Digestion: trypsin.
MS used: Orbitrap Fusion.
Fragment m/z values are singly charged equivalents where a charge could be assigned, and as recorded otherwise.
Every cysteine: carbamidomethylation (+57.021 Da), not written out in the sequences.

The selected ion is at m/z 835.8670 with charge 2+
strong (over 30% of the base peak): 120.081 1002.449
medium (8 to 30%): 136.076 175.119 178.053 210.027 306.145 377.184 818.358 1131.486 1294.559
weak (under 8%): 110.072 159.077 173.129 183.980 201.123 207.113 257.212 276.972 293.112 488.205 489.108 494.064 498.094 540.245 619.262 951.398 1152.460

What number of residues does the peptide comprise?
The peptide is 15 residues long.

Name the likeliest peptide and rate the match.
TGFAYEPSPTSNEDR [99%]

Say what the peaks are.
120.08 Imm-F, 136.08 Imm-Y, 159.08 b2, 175.12 y1, 293.11 internal YE, 306.15 b3, 377.18 b4, 540.25 b5, 818.36 y7, 1002.45 y9, 1131.49 y10, 1294.56 y11